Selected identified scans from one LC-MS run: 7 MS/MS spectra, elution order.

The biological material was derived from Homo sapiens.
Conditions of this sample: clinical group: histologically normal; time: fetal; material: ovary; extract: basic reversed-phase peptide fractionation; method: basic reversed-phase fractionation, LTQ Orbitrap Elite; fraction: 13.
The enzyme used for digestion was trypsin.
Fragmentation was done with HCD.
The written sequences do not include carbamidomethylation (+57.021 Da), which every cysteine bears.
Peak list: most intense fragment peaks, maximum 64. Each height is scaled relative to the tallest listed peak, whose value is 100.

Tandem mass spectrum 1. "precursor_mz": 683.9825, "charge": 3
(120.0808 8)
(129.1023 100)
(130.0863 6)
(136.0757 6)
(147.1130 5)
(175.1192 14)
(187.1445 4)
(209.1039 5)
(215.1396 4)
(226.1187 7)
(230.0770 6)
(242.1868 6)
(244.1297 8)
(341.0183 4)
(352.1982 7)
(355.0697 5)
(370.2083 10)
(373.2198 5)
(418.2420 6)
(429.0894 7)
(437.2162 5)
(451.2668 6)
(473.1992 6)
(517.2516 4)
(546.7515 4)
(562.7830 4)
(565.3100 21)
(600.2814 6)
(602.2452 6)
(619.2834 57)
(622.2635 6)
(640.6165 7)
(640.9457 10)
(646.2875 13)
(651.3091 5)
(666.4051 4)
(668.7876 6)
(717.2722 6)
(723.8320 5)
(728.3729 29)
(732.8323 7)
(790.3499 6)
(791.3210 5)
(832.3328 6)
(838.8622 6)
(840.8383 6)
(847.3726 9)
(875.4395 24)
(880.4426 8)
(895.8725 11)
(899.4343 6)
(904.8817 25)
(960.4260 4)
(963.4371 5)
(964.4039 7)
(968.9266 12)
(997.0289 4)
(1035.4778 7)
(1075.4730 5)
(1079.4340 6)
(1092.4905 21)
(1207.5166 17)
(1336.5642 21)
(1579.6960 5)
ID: IKDNDKEDGCFYFRDK
Estimated confidence: confident
Modified residues: only the fixed ones | Observed mass: 2048.926 Da
Annotation: {"147.1130": "y_1 +K", "418.2420": "y_3 +RD", "565.3100": "y_4 +F", "728.3729": "y_5 +Y", "875.4395": "y_6 +F", "1035.4778": "y_7 +C", "1092.4905": "y_8 +G", "546.7515": "y_8^2+", "1207.5166": "y_9 +D", "1336.5642": "y_10 +E", "668.7876": "y_10^2+", "732.8323": "y_11^2+ +K", "1579.6960": "y_12 +D", "790.3499": "y_12^2+", "847.3726": "y_13^2+ +N", "904.8817": "y_14^2+ +D", "968.9266": "y_15^2+ +K", "646.2875": "y_15^3+", "242.1868": "b_2 +IK", "129.1023": "y_1-18", "130.0863": "y_1-17", "244.1297": "y_2-18", "1075.4730": "y_8-17", "723.8320": "y_11-18^2+", "838.8622": "y_13-17^2+", "895.8725": "y_14-18^2+", "960.4260": "y_15-17^2+", "230.0770": "int. DN", "473.1992": "int. KDND", "120.0808": "F immonium", "136.0757": "Y immonium"}

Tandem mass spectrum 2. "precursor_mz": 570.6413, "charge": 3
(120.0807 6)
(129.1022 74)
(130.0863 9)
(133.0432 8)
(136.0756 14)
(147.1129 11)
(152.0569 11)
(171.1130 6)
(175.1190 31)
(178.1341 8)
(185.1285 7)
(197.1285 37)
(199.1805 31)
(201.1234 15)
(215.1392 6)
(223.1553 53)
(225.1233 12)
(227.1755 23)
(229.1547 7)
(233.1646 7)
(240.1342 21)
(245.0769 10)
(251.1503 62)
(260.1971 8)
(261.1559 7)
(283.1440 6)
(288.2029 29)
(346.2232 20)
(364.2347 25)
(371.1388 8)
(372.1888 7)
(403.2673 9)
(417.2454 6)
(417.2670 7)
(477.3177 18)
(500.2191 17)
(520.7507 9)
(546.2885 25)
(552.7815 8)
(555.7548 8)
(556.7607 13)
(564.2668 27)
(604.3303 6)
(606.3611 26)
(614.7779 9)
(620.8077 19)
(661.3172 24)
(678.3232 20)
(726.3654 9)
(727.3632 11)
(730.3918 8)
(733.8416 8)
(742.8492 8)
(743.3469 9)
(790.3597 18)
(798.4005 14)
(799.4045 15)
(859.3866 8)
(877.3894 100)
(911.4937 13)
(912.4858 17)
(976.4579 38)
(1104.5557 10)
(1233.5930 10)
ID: HLILEKVSEDEELR
Estimated confidence: confident
Modified residues: none | Observed mass: 1708.902 Da
Annotation: {"175.1190": "y_1 +R", "288.2029": "y_2 +L", "417.2454": "y_3 +E", "546.2885": "y_4 +E", "661.3172": "y_5 +D", "790.3597": "y_6 +E", "877.3894": "y_7 +S", "976.4579": "y_8 +V", "1104.5557": "y_9 +K", "552.7815": "y_9^2+", "1233.5930": "y_10 +E", "730.3918": "y_12^2+ +IL", "251.1503": "b_2 +HL", "364.2347": "b_3 +I", "477.3177": "b_4 +L", "606.3611": "b_5 +E", "417.2670": "b_7^2+ +KV", "859.3866": "y_7-18", "346.2232": "b_3-18", "223.1553": "a_2", "199.1805": "int. LI-28", "227.1755": "int. LI", "245.0769": "int. ED"}

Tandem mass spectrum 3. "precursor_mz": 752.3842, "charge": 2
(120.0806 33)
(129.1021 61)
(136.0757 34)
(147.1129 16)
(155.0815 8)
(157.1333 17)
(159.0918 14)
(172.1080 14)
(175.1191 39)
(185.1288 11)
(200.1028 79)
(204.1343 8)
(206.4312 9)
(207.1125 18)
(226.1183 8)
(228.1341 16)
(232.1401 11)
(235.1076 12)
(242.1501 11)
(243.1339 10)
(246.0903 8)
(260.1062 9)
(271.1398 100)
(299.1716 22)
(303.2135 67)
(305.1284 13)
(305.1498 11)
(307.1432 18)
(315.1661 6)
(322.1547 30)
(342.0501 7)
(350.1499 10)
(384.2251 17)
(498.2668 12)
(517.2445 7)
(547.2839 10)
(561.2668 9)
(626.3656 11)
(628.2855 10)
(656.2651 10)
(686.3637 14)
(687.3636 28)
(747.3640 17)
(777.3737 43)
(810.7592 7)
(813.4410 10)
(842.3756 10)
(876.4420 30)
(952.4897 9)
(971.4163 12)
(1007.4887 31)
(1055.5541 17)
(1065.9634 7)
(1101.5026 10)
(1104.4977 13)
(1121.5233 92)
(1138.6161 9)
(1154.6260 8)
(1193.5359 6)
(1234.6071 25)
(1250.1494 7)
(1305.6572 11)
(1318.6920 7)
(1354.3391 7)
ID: [+42.0106]-GVAINMVTEEDKR
Estimated confidence: fairly confident
Modified residues: acetylation on the N-terminus | Observed mass: 1502.754 Da
Annotation: {"175.1191": "y_1 +R", "303.2135": "y_2 +K", "547.2839": "y_4 +ED", "777.3737": "y_6 +TE", "876.4420": "y_7 +V", "1007.4887": "y_8 +M", "1121.5233": "y_9 +N", "561.2668": "y_9^2+", "1234.6071": "y_10 +I", "1305.6572": "y_11 +A", "1104.4977": "y_9-17", "242.1501": "a_3", "299.1716": "int. AIN"}

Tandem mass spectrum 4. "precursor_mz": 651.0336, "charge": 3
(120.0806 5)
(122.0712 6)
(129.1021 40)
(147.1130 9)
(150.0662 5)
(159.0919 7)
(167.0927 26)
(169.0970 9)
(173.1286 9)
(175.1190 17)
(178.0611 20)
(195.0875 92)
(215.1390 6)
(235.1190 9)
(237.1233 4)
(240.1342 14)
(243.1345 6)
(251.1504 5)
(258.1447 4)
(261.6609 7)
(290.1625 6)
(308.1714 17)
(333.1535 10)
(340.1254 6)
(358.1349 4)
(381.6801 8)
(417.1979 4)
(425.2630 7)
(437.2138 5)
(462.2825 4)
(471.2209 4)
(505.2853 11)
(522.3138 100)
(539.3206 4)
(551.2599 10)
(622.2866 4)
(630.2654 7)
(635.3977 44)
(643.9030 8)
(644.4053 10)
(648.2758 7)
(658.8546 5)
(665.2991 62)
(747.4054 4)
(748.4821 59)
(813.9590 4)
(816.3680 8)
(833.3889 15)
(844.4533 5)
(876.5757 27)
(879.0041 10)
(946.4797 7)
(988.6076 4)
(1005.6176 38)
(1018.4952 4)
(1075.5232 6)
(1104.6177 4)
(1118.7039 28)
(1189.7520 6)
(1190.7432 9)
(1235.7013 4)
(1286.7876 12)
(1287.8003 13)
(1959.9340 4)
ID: GHLENNPALEKLLPHIR
Estimated confidence: confident
Modified residues: none | Observed mass: 1950.079 Da
Annotation: {"175.1190": "y_1 +R", "425.2630": "y_3 +HI", "522.3138": "y_4 +P", "261.6609": "y_4^2+", "635.3977": "y_5 +L", "748.4821": "y_6 +L", "876.5757": "y_7 +K", "1005.6176": "y_8 +E", "1118.7039": "y_9 +L", "1286.7876": "y_11 +PA", "643.9030": "y_11^2+", "879.0041": "y_15^2+", "195.0875": "b_2 +GH", "308.1714": "b_3 +L", "437.2138": "b_4 +E", "551.2599": "b_5 +N", "665.2991": "b_6 +N", "333.1535": "b_6^2+", "381.6801": "b_7^2+ +P", "833.3889": "b_8 +A", "417.1979": "b_8^2+", "946.4797": "b_9 +L", "1075.5232": "b_10 +E", "658.8546": "b_12^2+ +KL", "505.2853": "y_4-17", "813.9590": "y_14-17^2+", "290.1625": "b_3-18", "648.2758": "b_6-17", "816.3680": "b_8-17", "167.0927": "a_2", "169.0970": "int. PA", "215.1390": "int. LE-28", "235.1190": "int. PH", "240.1342": "int. EK-18", "243.1345": "int. LE", "251.1504": "int. HL", "258.1447": "int. EK", "340.1254": "int. ENN-18", "358.1349": "int. ENN", "471.2209": "int. LENN", "539.3206": "int. PALEK", "644.4053": "y_11^2+ M+1", "1287.8003": "y_11 M+1"}

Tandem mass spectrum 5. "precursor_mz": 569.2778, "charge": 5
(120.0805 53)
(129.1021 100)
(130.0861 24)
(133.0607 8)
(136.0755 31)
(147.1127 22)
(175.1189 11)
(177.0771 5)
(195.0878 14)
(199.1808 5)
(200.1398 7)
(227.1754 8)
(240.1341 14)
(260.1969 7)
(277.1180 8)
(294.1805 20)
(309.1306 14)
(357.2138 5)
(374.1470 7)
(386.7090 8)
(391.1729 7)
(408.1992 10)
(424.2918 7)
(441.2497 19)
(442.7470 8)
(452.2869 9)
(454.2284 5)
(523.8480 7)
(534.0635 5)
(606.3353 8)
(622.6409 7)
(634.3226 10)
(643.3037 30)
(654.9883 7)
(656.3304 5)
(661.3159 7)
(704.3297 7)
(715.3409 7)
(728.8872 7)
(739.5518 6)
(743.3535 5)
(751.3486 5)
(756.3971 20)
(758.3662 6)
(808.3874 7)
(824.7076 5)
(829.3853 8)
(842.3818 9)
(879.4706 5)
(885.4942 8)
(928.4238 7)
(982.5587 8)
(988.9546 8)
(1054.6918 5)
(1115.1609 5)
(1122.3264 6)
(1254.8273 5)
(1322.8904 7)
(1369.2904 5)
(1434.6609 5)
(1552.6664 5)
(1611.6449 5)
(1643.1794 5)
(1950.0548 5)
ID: NGHVYKYDGFRESEFEKLSDFFK
Estimated confidence: fairly confident
Modified residues: none | Observed mass: 2841.353 Da
Annotation: {"147.1127": "y_1 +K", "294.1805": "y_2 +F", "441.2497": "y_3 +F", "643.3037": "y_5 +SD", "756.3971": "y_6 +L", "442.7470": "y_7^2+ +K", "622.6409": "y_15^3+", "715.3409": "y_17^3+ +YD", "309.1306": "b_3 +NGH", "408.1992": "b_4 +V", "129.1021": "y_1-18", "130.0861": "y_1-17", "391.1729": "b_4-17", "120.0805": "F immonium", "136.0755": "Y immonium"}

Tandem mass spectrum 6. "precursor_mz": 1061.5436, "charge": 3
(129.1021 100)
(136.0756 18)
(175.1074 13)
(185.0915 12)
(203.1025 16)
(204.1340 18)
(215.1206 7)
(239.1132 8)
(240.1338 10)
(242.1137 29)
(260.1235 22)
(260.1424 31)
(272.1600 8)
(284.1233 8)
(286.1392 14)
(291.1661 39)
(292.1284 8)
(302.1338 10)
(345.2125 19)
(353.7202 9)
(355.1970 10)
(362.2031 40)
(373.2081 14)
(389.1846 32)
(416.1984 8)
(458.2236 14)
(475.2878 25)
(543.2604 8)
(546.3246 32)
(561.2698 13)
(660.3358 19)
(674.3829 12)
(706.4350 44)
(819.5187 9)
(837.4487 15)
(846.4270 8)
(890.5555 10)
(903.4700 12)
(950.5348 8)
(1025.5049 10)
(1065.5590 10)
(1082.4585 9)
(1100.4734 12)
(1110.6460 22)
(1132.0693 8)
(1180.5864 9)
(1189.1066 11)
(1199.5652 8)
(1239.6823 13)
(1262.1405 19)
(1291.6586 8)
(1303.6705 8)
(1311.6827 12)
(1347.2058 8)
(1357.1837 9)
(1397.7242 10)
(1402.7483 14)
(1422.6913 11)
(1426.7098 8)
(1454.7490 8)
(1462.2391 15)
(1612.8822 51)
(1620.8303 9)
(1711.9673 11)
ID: MKETAVFINISRGDVVNQDDLYQALASGK
Estimated confidence: confident
Modified residues: none | Observed mass: 3181.609 Da
Annotation: {"204.1340": "y_2 +GK", "291.1661": "y_3 +S", "362.2031": "y_4 +A", "475.2878": "y_5 +L", "546.3246": "y_6 +A", "674.3829": "y_7 +Q", "837.4487": "y_8 +Y", "950.5348": "y_9 +L", "1065.5590": "y_10 +D", "1180.5864": "y_11 +D", "1422.6913": "y_13 +NQ", "1620.8303": "y_15 +VV", "1132.0693": "y_21^2+", "1262.1405": "y_23^2+ +FI", "1311.6827": "y_24^2+ +V", "1347.2058": "y_25^2+ +A", "1397.7242": "y_26^2+ +T", "1462.2391": "y_27^2+ +E", "260.1424": "b_2 +MK", "389.1846": "b_3 +E", "561.2698": "b_5 +TA", "660.3358": "b_6 +V", "129.1021": "y_1-18", "543.2604": "b_5-18", "903.4700": "b_8-17", "272.1600": "int. TAV", "284.1233": "int. ETA-18", "292.1284": "int. YQ", "302.1338": "int. ETA", "136.0756": "Y immonium"}

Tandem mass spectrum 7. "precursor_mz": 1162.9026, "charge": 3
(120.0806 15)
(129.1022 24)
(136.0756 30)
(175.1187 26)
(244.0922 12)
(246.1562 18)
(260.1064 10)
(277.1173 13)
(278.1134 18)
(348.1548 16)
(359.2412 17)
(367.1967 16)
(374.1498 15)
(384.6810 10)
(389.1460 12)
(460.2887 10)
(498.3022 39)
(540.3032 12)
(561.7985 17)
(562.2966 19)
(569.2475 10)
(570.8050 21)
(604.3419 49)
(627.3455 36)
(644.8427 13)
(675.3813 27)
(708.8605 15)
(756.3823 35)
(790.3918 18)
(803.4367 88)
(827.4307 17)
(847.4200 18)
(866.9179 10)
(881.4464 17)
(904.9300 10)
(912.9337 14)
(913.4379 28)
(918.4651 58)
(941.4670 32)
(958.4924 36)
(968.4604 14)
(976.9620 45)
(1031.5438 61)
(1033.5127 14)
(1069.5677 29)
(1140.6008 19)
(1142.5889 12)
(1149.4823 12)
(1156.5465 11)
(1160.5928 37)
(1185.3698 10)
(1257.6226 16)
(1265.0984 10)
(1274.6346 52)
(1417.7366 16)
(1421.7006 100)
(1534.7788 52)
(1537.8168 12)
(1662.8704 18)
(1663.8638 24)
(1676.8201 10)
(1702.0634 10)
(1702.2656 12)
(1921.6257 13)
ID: ERIVEEANKAFEYNMQIFNELDQAGSTLAR
Estimated confidence: confident
Modified residues: none | Observed mass: 3485.686 Da
Annotation: {"175.1187": "y_1 +R", "246.1562": "y_2 +A", "359.2412": "y_3 +L", "460.2887": "y_4 +T", "604.3419": "y_6 +GS", "675.3813": "y_7 +A", "803.4367": "y_8 +Q", "918.4651": "y_9 +D", "1031.5438": "y_10 +L", "1160.5928": "y_11 +E", "1274.6346": "y_12 +N", "1421.7006": "y_13 +F", "1534.7788": "y_14 +I", "498.3022": "b_4", "627.3455": "b_5 +E", "756.3823": "b_6 +E", "827.4307": "b_7 +A", "941.4670": "b_8 +N", "1069.5677": "b_9 +K", "1140.6008": "b_10 +A", "570.8050": "b_10^2+", "708.8605": "b_12^2+ +FE", "790.3918": "b_13^2+ +Y", "847.4200": "b_14^2+ +N", "912.9337": "b_15^2+ +M", "976.9620": "b_16^2+ +Q", "1033.5127": "b_17^2+ +I", "1142.5889": "y_11-18", "1257.6226": "y_12-17", "1265.0984": "y_22-17^2+", "561.7985": "b_10-18^2+", "562.2966": "b_10-17^2+", "968.4604": "b_16-17^2+", "244.0922": "int. NE", "260.1064": "int. MQ", "277.1173": "int. FE", "278.1134": "int. YN", "348.1548": "int. AFE", "374.1498": "int. NMQ", "120.0806": "F immonium", "136.0756": "Y immonium", "913.4379": "b_15^2+ M+1"}